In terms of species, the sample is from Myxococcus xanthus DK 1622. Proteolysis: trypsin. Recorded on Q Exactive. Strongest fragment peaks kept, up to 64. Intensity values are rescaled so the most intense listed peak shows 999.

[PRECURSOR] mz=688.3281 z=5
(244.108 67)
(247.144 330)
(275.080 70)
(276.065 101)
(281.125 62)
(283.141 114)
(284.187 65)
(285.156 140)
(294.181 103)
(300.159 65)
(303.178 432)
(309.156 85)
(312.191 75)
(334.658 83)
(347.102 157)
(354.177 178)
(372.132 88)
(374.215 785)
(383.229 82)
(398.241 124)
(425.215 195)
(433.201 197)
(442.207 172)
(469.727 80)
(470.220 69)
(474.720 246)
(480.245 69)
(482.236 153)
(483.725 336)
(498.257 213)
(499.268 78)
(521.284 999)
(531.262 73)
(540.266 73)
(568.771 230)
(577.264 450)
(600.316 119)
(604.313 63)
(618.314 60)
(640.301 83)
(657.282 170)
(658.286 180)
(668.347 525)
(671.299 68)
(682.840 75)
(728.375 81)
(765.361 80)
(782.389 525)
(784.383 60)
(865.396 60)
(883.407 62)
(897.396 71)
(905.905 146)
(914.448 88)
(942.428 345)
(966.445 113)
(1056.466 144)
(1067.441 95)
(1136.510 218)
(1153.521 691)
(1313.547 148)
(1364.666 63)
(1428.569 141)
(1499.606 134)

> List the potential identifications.
FVPQGAAGWNTTLGVQPTIADC(+57.02)PNC(+57.02)NFFAGAR
Confidence: 0.99
Competing matches: none

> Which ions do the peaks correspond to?
244.108: internal GW | 247.144: b2 | 275.080: internal NC(+57.02) | 276.065: internal DC(+57.02) | 283.141: internal PQG | 285.156: internal GVQ | 294.181: internal PTI-H2O | 303.178: y3 | 312.191: internal PTI | 347.102: internal ADC(+57.02) | 354.177: internal PQGA | 372.132: internal C(+57.02)PN | 374.215: y4 | 383.229: internal PTIA | 398.241: internal LGVQ | 425.215: internal PQGAA | 482.236: internal PQGAAG | 498.257: internal PTIAD | 521.284: y5 | 577.264: y10^2 | 600.316: b6 | 657.282: y11^2 | 658.286: internal PTIADC(+57.02) | 668.347: y6 | 728.375: b8 | 765.361: y7-NH3 | 782.389: y7 | 897.396: y16-NH3^2 | 905.905: y16^2 | 914.448: b9 | 942.428: y8 | 1056.466: y9 | 1136.510: y10-NH3 | 1153.521: y10 | 1313.547: y11 | 1428.569: y12 | 1499.606: y13

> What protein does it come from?
Type IV major pilin protein PilA (pilA, Q59589), residues 138 to 169.

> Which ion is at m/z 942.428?
m/z 942.428 is due to y8, that is, the last 8 residues (CNFFAGAR), charge 1+.

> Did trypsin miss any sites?
No, none.